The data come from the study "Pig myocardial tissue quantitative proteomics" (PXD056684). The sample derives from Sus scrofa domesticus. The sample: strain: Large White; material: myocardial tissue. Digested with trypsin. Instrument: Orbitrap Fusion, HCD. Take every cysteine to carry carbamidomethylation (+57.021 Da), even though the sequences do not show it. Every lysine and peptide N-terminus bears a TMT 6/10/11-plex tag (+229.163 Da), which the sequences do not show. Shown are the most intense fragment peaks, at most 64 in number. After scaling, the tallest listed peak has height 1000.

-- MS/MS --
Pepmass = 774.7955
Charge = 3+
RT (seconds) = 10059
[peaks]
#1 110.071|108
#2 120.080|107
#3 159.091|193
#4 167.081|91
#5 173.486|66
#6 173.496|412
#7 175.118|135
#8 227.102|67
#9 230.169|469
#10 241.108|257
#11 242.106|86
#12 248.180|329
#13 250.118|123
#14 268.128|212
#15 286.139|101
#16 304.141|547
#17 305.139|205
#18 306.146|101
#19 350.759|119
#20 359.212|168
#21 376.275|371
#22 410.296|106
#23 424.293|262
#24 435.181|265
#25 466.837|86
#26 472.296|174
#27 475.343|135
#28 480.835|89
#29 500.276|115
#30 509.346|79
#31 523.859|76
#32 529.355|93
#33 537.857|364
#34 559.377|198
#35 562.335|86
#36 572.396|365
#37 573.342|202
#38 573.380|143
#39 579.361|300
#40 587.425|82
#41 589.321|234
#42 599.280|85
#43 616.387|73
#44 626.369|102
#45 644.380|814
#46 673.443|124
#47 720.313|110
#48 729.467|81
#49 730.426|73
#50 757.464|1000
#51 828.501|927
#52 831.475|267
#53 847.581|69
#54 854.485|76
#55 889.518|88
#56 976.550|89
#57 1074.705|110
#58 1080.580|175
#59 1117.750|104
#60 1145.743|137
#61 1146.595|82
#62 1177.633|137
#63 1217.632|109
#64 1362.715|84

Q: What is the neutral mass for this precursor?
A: Taking the proton mass 1.00728 off the m/z and then multiplying by 3 gives 2321.365 Da.

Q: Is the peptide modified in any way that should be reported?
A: Negative.

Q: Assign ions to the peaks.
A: 175.12 y1 +R, 579.36 y5, 854.49 y7 +FQ, 1080.58 y9 +PE, 1177.63 y10 +P, 589.32 y10^2+, 1362.72 y13 +GGA, 587.43 b1 +K, 350.76 b2^2+ +L, 847.58 b3 +F, 424.29 b3^2+, 480.84 b4^2+ +I, 509.35 b5^2+ +G, 1074.71 b6 +G, 537.86 b6^2+, 1145.74 b7 +A, 573.38 b7^2+, 562.34 y5-17, 1117.75 a7, 599.28 int PPEFQ, 120.08 Imm-F, 230.17 intact tag

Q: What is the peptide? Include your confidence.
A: KLFIGGAPPEFQPPPLR, confident, 99%

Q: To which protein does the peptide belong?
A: Laminin subunit alpha-2 (A0A8D1AS40), residues 2768 to 2784; number of other genes with the same peptide: 23.